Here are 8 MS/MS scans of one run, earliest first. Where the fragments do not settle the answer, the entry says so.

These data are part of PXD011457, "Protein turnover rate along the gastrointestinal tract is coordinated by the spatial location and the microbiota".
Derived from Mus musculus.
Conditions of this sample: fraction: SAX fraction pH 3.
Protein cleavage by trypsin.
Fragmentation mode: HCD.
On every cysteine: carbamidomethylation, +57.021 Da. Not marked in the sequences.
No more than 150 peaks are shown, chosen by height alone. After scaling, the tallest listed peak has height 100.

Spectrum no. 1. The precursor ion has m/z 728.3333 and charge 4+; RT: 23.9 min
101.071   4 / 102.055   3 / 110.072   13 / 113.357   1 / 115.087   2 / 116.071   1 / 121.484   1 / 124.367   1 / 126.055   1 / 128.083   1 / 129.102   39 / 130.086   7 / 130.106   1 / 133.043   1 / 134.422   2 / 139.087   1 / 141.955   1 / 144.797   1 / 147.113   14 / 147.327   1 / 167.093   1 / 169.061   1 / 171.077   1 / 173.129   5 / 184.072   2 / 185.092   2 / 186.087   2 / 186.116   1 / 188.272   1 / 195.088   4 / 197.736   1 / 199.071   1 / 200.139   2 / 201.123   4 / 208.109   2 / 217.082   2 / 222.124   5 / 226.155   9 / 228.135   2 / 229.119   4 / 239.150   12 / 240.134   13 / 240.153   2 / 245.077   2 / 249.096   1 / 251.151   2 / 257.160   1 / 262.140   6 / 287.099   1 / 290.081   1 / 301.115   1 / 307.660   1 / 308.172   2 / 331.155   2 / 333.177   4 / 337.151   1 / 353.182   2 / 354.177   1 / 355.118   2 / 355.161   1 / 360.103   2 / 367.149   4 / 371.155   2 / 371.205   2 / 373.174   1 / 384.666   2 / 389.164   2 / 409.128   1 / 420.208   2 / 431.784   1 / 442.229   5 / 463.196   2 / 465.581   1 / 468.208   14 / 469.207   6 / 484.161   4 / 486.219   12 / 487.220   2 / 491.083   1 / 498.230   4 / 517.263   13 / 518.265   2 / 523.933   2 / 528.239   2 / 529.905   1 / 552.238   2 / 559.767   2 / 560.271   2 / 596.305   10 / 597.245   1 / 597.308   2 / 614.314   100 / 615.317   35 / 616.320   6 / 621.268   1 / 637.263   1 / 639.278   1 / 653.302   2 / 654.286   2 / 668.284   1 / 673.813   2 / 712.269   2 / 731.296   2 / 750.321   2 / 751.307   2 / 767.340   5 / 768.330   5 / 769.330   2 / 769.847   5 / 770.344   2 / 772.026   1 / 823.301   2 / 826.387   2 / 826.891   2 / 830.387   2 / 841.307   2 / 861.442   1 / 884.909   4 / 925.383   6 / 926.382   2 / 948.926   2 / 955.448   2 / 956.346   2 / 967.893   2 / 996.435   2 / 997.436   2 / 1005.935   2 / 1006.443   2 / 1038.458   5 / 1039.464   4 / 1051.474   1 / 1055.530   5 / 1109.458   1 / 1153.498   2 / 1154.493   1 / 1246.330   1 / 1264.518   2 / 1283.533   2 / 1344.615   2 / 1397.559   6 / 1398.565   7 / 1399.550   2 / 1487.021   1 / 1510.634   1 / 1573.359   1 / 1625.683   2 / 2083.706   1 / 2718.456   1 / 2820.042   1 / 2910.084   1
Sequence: QKNN(+0.98)GQNLDEDLGHCEPKTDPPSADK with an M+2 precursor - 0.80 / QKNNGQ(+0.98)NLDEDLGHCEPKTDPPSADK with an M+2 precursor - 0.05 / none of these - 0.15
Labelled peaks, assuming the first:
ion	m/z
a1	101.071
Imm-E	102.055
Imm-H	110.072
y1-H2O	129.102
y1-NH3	130.086
y1-H2O isotope	130.106
Imm-C(cam)	133.043
y1	147.113
y3++	167.093
internal PS	185.092
internal GQ	186.087
internal GH	195.088
internal TD-H2O	199.071
internal NL-CO	200.139
internal LD-CO	201.123
internal TD	217.082
internal PK	226.155
internal NL	228.135
internal LD	229.119
b2-H2O	239.150
b2-NH3	240.134
b2-H2O isotope	240.153
internal DE	245.077
b2	257.160
y2	262.140
internal NN(+0.98)G	287.099
internal CE	290.081
internal N(+0.98)GQ	301.115
y6++	307.660
internal LGH	308.172
y3	333.177
internal PPSA	353.182
b3-NH3	354.177
internal GHC	355.118
internal DED	360.103
internal PSAD	371.155
b3	371.205
b7-NH3++	384.666
y4	420.208
internal PKTD	442.229
internal PPSAD	468.208
internal PPSAD isotope	469.207
internal GHCE	484.161
b9-H2O++	498.230
y5	517.263
y5 isotope	518.265
y6-H2O	596.305
y6-H2O isotope	597.308
y6	614.314
y6 isotope	615.317
y6 2nd isotope	616.320
b6-H2O	653.302
b6-NH3	654.286
b7-H2O	767.340
b7-NH3	768.330
b7-NH3 isotope	769.330
y14++	769.847
y14++ isotope	770.344
y15++	826.387
y15++ isotope	826.891
y8	830.387
b9-NH3	996.435
y18-NH3++	997.436
y18++	1005.935
y18++ isotope	1006.443
y10	1055.530
y12	1344.615

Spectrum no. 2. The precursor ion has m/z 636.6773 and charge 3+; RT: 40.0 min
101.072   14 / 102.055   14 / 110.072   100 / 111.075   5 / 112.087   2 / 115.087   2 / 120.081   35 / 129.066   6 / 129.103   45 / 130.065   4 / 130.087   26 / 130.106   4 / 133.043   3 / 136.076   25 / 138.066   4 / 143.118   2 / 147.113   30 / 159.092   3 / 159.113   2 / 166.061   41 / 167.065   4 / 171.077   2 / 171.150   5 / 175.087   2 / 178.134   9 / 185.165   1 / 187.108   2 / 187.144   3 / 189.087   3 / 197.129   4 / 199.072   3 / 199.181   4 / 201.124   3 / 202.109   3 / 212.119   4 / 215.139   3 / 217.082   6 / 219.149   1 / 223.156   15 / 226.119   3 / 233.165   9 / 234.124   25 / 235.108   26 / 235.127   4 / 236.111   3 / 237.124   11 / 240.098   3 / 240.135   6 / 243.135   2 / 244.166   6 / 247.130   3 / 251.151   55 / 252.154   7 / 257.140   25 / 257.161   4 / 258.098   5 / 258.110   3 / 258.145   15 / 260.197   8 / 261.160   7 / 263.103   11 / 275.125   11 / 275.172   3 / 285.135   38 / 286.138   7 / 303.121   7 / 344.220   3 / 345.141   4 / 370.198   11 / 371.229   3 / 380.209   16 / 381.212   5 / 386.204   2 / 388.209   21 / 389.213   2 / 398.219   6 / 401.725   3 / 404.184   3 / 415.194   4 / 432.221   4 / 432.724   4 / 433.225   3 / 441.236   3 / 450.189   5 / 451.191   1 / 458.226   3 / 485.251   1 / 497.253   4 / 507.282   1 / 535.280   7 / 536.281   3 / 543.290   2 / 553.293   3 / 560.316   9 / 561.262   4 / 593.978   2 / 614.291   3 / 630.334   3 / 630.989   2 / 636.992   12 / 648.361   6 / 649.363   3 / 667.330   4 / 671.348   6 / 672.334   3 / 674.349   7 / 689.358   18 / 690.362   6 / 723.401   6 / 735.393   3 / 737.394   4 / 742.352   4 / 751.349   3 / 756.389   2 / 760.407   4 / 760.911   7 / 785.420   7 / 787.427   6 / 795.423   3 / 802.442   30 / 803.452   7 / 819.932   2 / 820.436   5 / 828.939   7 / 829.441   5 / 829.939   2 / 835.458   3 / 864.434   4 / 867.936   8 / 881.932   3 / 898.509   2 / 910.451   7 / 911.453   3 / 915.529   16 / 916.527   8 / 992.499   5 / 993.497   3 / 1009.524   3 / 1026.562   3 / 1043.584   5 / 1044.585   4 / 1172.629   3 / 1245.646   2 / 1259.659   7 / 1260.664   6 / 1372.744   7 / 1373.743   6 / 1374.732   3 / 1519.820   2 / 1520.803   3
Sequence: IHHFLSEQLLEREQK with an M+1 precursor - 0.99
Modified residues: none
Elemental formula: C85H135N25O25
Backbone bonds with an ion: 12 of 14
Residues the ladder does not order: I1-H2, R12-E13
Labelled peaks:
ion	m/z
Imm-Q	101.072
Imm-E	102.055
Imm-H	110.072
Imm-H isotope	111.075
Imm-R-NH3	112.087
Imm-F	120.081
y1-H2O	129.103
y1-NH3	130.087
y1-H2O isotope	130.106
y1	147.113
internal SE-CO	189.087
internal SE-H2O	199.072
internal LS	201.124
internal LE-CO	215.139
internal SE	217.082
a2	223.156
internal FL-CO	233.165
internal EQ-H2O	240.098
internal LE	243.135
internal HH-CO	247.130
b2	251.151
b2 isotope	252.154
internal HF-CO	257.140
y2-H2O	257.161
internal EQ	258.110
internal FL	261.160
internal HH	275.125
y2	275.172
internal HF	285.135
internal HF isotope	286.138
internal SEQ	345.141
b3-H2O	370.198
y3-H2O	386.204
b3	388.209
b3 isotope	389.213
internal HFL	398.219
y6++	401.725
internal ERE	415.194
internal LSEQ	458.226
internal HFLS	485.251
a4	507.282
b4	535.280
b4 isotope	536.281
y4-NH3	543.290
b9++	553.293
y4	560.316
y10++	630.334
b5	648.361
b5 isotope	649.363
y5-H2O	671.348
y5-NH3	672.334
y5	689.358
y5 isotope	690.362
b6	735.393
y12++	760.407
y12++ isotope	760.911
y6-NH3	785.420
y6	802.442
y6 isotope	803.452
y13-H2O++	819.932
y13-H2O++ isotope	820.436
y13++	828.939
y13++ isotope	829.441
y13++ 2nd isotope	829.939
b7	864.434
y7	915.529
y7 isotope	916.527
b8	992.499
b8 isotope	993.497
y8-NH3	1026.562
y8	1043.584
y8 isotope	1044.585
y9	1172.629
y10	1259.659
y10 isotope	1260.664
y11	1372.744
y11 isotope	1373.743
y12	1519.820

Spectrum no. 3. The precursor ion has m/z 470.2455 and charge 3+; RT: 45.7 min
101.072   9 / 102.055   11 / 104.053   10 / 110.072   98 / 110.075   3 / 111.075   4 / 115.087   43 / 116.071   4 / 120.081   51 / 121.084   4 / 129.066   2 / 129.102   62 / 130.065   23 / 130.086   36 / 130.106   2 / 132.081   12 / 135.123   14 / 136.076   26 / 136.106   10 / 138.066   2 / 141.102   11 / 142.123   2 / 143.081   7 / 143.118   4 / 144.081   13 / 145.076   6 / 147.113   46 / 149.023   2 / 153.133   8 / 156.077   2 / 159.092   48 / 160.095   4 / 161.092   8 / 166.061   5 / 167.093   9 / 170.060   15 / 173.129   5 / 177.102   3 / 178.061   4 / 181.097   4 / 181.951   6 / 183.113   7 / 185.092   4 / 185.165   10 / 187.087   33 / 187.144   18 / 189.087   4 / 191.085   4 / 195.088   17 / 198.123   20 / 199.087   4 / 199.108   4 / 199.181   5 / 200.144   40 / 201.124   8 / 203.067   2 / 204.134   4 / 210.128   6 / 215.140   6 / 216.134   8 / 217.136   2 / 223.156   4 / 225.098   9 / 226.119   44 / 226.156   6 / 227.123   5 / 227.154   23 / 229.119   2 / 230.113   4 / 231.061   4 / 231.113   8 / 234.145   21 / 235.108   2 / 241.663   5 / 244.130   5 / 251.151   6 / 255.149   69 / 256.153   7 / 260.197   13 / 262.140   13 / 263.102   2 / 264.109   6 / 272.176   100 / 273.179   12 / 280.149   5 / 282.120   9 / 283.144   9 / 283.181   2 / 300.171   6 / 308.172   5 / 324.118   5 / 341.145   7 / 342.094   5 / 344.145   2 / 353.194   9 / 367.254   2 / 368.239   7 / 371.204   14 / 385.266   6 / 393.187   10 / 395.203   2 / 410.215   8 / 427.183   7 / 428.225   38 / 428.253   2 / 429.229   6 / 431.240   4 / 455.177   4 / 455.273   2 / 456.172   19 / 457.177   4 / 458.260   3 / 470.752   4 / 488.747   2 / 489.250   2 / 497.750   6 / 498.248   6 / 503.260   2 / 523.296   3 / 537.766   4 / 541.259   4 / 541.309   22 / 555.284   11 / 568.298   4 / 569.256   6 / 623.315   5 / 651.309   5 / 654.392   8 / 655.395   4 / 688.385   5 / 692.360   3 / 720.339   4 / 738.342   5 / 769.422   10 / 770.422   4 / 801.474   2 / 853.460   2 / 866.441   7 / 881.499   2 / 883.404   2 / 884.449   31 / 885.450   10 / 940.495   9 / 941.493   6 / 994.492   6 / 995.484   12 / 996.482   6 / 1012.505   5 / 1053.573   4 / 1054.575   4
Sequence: WIPQN(+0.98)DLLGHSK - 0.99
Modified residues: deamidation on N5
Elemental formula: C64H97N17O19
Backbone bonds with an ion: 10 of 11
Residues the ladder does not order: W1-I2
Labelled peaks:
ion	m/z
Imm-Q	101.072
Imm-H	110.072
Imm-H isotope	111.075
y1-H2O	129.102
y1-NH3	130.086
y1-H2O isotope	130.106
y1	147.113
Imm-W	159.092
Imm-W isotope	160.095
y3-H2O++	177.102
y2-H2O	216.134
y2-H2O isotope	217.136
y2	234.145
internal GHS-H2O	264.109
a2	272.176
a2 isotope	273.179
internal GHS	282.120
b2	300.171
internal LGH	308.172
internal PQN(+0.98)	341.145
internal N(+0.98)DL	344.145
y3-H2O	353.194
y3	371.204
internal LGHS	395.203
y4-H2O	410.215
y4	428.225
y4 isotope	429.229
internal PQN(+0.98)D	456.172
internal PQN(+0.98)D isotope	457.177
y9-H2O++	497.750
y9-H2O++ isotope	498.248
y5-H2O	523.296
y5	541.309
y10++	555.284
internal PQN(+0.98)DL	569.256
y6	654.392
y6 isotope	655.395
y7	769.422
y7 isotope	770.422
y8-H2O	866.441
y8	884.449
y8 isotope	885.450
y9-H2O	994.492
y9-NH3	995.484
y9-NH3 isotope	996.482
y9	1012.505

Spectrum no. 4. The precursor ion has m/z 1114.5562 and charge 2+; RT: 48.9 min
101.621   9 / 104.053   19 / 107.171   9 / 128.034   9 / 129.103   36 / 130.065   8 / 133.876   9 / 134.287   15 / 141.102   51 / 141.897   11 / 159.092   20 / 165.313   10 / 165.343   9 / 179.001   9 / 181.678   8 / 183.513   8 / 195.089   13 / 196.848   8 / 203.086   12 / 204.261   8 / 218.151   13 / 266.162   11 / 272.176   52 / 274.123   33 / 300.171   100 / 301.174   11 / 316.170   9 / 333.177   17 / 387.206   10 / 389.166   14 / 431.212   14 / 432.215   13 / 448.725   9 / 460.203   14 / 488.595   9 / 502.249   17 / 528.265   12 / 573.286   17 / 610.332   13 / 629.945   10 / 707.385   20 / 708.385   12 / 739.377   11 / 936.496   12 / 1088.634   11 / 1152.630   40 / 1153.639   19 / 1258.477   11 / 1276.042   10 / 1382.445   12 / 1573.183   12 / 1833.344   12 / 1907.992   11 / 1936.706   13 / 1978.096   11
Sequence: LWMAAMQQDPVASSHKIDAK with an M+1 precursor - 0.90
Modified residues: none
Elemental formula: C97H155N27O29S2
Backbone bonds with an ion: 7 of 19
Residues the ladder does not order: L1-W2, M6-D9, P10-I17, A19-K20
Labelled peaks:
ion	m/z
Imm-M	104.053
y1-H2O	129.103
Imm-W	159.092
y2	218.151
a2	272.176
internal MAA	274.123
b2	300.171
b2 isotope	301.174
y3	333.177
internal WMA	389.166
b3	431.212
internal WMAA	460.203
b4	502.249
b5	573.286
y11	1152.630
y11 isotope	1153.639

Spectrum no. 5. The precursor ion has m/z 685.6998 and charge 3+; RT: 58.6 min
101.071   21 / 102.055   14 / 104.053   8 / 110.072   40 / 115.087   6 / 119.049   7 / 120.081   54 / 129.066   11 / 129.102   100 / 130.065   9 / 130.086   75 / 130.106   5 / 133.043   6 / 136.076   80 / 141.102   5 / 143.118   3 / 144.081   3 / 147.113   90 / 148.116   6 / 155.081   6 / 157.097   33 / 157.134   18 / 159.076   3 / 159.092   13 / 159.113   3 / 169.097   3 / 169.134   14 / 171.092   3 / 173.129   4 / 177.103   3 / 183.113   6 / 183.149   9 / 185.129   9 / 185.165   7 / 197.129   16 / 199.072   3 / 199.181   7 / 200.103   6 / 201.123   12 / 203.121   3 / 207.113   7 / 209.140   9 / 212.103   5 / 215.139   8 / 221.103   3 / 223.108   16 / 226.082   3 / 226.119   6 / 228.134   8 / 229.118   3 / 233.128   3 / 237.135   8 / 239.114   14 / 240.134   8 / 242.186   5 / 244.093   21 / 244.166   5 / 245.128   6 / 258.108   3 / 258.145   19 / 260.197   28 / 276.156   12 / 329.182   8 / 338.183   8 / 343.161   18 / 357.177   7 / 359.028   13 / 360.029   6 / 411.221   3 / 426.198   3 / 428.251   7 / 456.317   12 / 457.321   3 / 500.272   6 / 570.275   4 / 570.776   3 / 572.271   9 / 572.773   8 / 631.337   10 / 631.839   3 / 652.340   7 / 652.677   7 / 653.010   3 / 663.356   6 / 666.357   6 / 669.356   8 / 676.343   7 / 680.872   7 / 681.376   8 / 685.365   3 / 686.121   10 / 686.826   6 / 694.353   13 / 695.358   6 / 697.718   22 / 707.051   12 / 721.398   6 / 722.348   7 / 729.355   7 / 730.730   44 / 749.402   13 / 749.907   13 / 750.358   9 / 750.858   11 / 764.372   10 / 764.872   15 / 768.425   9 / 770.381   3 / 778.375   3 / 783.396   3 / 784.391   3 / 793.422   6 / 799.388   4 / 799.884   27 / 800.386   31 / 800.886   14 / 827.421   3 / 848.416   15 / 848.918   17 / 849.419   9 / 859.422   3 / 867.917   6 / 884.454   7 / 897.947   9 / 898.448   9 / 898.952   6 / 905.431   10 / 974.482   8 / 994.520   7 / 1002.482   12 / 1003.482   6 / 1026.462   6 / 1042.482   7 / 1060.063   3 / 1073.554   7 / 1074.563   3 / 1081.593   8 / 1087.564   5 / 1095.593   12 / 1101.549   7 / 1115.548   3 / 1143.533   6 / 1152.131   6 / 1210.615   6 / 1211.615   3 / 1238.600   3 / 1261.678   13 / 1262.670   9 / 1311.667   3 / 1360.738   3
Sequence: VGADLTHVFCAREAAPVIK with an M+1 precursor - 0.99
Modified residues: only the fixed ones
Elemental formula: C91H148N26O26S
Backbone bonds with an ion: 12 of 18
Residues the ladder does not order: L5-T6, F9-A14
Labelled peaks:
ion	m/z
internal GA-CO	101.071
Imm-E	102.055
Imm-H	110.072
Imm-F	120.081
internal GA	129.066
a2	129.102
y1-NH3	130.086
a2 isotope	130.106
Imm-C(cam)	133.043
internal AP-CO	141.102
y1	147.113
y1 isotope	148.116
b2	157.097
internal AP	169.097
internal PV-CO	169.134
internal PV	197.129
internal DL-CO	201.123
internal HV-CO	209.140
internal LT	215.139
internal TH-H2O	221.103
b3	228.134
internal DL	229.118
internal HV	237.135
internal TH	239.114
internal AAP	240.134
y2-H2O	242.186
internal GAD	244.093
y2	260.197
internal THV	338.183
b4	343.161
internal GADL	357.177
y4	456.317
y4 isotope	457.321
y11++	631.337
y11++ isotope	631.839
y18+++	652.340
y18+++ isotope	652.677
y18+++ 2nd isotope	653.010
a7	666.357
b7-H2O	676.343
y12++	680.872
y12++ isotope	681.376
precursor+++	685.365
b7	694.353
b7 isotope	695.358
y13++	749.402
y13++ isotope	749.907
b14++	764.372
b14++ isotope	764.872
b8	793.422
b15++	799.884
b15++ isotope	800.386
b15++ 2nd isotope	800.886
b16++	848.416
b16++ isotope	848.918
b16++ 2nd isotope	849.419
b17++	897.947
b17++ isotope	898.448
b17++ 2nd isotope	898.952
y11	1261.678
y12	1360.738

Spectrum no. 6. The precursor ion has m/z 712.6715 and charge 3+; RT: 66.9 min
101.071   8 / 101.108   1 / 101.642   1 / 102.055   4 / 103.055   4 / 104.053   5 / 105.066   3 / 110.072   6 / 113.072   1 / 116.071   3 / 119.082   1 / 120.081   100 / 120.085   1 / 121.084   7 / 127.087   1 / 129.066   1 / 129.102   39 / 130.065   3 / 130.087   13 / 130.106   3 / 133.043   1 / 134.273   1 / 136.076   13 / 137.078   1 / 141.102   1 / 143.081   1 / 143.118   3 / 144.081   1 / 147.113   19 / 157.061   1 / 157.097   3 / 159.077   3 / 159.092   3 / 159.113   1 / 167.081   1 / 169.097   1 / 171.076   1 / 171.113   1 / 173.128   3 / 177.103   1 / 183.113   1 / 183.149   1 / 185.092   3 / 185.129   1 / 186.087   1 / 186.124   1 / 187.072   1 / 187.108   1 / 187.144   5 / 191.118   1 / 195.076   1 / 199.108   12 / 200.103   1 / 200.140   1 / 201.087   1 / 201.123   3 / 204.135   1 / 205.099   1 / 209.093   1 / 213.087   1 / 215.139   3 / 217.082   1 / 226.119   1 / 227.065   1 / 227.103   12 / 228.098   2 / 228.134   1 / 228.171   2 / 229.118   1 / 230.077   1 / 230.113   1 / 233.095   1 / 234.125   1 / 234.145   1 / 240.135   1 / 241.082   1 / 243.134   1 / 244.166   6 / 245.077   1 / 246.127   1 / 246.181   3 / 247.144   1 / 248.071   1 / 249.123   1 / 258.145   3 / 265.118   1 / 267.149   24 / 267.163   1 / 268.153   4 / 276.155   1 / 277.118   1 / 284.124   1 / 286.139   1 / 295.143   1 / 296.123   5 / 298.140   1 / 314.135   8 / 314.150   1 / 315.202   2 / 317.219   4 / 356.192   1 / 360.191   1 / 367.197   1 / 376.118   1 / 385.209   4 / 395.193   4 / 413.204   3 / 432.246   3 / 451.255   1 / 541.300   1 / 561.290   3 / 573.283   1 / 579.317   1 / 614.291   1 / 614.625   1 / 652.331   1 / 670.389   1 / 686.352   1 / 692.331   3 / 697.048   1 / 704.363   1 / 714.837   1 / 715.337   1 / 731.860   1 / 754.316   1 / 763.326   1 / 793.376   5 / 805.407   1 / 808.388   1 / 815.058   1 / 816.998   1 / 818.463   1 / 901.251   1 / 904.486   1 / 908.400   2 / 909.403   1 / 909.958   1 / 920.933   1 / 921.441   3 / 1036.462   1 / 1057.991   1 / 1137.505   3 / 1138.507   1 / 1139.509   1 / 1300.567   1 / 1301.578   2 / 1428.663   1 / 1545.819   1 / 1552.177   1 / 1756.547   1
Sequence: FFPESVKYTQDTMEDAVK with an M+1 precursor - 0.99
Modified residues: none
Elemental formula: C96H143N21O32S
Backbone bonds with an ion: 13 of 17
Residues the ladder does not order: P3-V6
Labelled peaks:
ion	m/z
Imm-Q	101.071
Imm-K	101.108
Imm-E	102.055
Imm-M	104.053
Imm-F	120.081
Imm-F isotope	121.084
y1-H2O	129.102
y1-NH3	130.087
y1-H2O isotope	130.106
Imm-Y	136.076
Imm-Y isotope	137.078
internal AV-CO	143.118
y1	147.113
internal DA-CO	159.077
y3++	159.113
internal SV-H2O	169.097
internal AV	171.113
internal DA	187.072
internal SV	187.108
internal PE-CO	199.108
internal TM-CO	205.099
internal PE-H2O	209.093
internal ES	217.082
internal ED-H2O	227.065
internal PE	227.103
y2-H2O	228.171
internal TQ	230.113
internal TM	233.095
internal ED	245.077
y2	246.181
internal YT	265.118
a2	267.149
a2 isotope	268.153
internal DAV	286.139
b2	295.143
internal PES-H2O	296.123
internal PES	314.135
internal SVK	315.202
y3	317.219
internal MED	376.118
internal PESV	413.204
y4	432.246
internal PESVK	541.300
y5	561.290
y16+++	614.291
y16+++ isotope	614.625
y6	692.331
internal PESVKY	704.363
y12++	714.837
y12++ isotope	715.337
y7	793.376
y8	908.400
y8 isotope	909.403
y16++	920.933
y16++ isotope	921.441
y9	1036.462
y10	1137.505
y10 isotope	1138.507
y10 2nd isotope	1139.509
y11	1300.567
y11 isotope	1301.578
y12	1428.663

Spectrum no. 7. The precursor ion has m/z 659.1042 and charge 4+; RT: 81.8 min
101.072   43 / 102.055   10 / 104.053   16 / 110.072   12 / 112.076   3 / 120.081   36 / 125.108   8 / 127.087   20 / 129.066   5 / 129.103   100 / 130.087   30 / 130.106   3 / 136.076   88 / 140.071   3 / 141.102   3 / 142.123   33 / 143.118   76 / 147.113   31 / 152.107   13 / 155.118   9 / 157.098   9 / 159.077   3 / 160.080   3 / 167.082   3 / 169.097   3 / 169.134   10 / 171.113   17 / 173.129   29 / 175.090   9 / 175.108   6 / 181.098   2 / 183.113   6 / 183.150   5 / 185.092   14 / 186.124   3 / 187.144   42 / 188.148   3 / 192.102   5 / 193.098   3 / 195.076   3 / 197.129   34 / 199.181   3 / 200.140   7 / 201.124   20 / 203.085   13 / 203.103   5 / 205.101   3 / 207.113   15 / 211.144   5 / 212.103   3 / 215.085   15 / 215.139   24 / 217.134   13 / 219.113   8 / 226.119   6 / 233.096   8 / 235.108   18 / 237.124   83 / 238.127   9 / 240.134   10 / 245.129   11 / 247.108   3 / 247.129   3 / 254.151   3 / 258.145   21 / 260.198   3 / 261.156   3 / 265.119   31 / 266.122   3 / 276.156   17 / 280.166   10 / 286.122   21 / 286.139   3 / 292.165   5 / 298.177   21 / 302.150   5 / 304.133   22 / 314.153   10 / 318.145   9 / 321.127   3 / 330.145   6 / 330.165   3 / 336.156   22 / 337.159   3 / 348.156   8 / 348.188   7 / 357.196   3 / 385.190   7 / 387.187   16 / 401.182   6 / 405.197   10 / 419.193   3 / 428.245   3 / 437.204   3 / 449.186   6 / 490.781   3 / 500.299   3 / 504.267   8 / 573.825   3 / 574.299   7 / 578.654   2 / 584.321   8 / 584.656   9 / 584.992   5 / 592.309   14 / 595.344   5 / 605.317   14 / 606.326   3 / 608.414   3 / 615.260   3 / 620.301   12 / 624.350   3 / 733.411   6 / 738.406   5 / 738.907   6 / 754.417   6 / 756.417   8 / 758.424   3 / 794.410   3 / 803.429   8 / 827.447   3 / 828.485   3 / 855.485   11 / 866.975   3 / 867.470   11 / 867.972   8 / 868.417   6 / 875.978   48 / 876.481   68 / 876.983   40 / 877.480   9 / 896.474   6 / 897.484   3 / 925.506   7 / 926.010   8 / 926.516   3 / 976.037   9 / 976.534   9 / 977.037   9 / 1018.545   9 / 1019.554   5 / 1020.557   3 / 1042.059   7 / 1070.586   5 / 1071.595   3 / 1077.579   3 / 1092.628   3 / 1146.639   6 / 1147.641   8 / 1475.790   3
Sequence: LTTYAMTVPFVRQQVYKTVEEK with an M+2 precursor - 0.99
Modified residues: none
Elemental formula: C120H191N29O35S
Backbone bonds with an ion: 12 of 21
Residues the ladder does not order: L1-T2, T3-M6, F10-V15
Labelled peaks:
ion	m/z
Imm-Q	101.072
Imm-E	102.055
Imm-M	104.053
Imm-F	120.081
y1-H2O	129.103
y1-NH3	130.087
y1-H2O isotope	130.106
Imm-Y	136.076
y1	147.113
a2	187.144
a2 isotope	188.148
b2-H2O	197.129
y3++	203.103
b2	215.139
y2-H2O	258.145
y2	276.156
internal AMT-H2O	286.122
b3-H2O	298.177
internal AMT	304.133
internal TYA-H2O	318.145
internal TVE	330.165
internal TYA	336.156
internal TYA isotope	337.159
y3-H2O	387.187
y3	405.197
internal TTYA	437.204
internal PFVR	500.299
y4	504.267
y14+++	584.321
y14+++ isotope	584.656
y14+++ 2nd isotope	584.992
y5	605.317
y5 isotope	606.326
y6	733.411
internal PFVRQQ	756.417
y13++	827.447
y14-H2O++	866.975
y14-NH3++	867.470
y14-NH3++ isotope	867.972
y14++	875.978
y14++ isotope	876.481
y14++ 2nd isotope	876.983
y14++ 3rd isotope	877.480
y7	896.474
y7 isotope	897.484
y15++	925.506
y15++ isotope	926.010
y15++ 2nd isotope	926.516
y16++	976.037
y16++ isotope	976.534
y16++ 2nd isotope	977.037

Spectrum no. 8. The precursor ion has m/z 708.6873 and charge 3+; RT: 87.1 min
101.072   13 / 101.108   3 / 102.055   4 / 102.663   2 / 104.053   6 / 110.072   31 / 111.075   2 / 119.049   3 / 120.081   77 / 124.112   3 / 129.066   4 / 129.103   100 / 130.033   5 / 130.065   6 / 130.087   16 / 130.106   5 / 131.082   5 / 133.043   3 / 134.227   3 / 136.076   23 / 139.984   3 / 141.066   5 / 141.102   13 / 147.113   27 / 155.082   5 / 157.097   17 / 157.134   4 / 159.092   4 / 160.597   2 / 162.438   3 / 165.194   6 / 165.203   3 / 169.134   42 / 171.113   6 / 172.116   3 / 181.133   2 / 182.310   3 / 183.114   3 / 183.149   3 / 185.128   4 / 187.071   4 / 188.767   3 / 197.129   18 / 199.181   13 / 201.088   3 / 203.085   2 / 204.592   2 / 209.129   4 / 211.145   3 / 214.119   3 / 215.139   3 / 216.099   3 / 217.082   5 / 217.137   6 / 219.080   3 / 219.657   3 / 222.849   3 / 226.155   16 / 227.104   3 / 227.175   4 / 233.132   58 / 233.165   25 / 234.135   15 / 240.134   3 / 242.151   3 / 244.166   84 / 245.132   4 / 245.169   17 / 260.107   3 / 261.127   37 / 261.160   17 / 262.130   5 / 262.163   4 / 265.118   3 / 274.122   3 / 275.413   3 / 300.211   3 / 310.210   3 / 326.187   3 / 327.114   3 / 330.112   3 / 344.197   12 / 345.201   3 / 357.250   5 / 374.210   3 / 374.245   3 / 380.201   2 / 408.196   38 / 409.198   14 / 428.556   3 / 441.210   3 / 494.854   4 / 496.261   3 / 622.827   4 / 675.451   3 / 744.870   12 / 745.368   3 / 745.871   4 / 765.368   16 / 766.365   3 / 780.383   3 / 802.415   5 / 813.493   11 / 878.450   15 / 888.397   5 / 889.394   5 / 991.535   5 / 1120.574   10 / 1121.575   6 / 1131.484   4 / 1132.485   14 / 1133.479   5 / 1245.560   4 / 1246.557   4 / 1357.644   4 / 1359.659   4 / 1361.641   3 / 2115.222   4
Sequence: GVGTDEAM(+15.99)LIEILCTRSNK with an M+1 precursor - 0.85 / none of these - 0.15
Modified residues: oxidation on M8
Elemental formula: C87H151N25O32S2
Backbone bonds with an ion: 8 of 18
Residues the ladder does not order: G1-V2, T4-I10, C14-S17
Labelled peaks:
ion	m/z
Imm-K	101.108
Imm-E	102.055
Imm-M	104.053
a2	129.103
y1-NH3	130.087
y2++	131.082
Imm-C(cam)	133.043
y1	147.113
b2	157.097
b3	214.119
internal M(+15.99)LI	374.210
y6	765.368
y6 isotope	766.365
y7	878.450
y8	991.535
y9	1120.574
y9 isotope	1121.575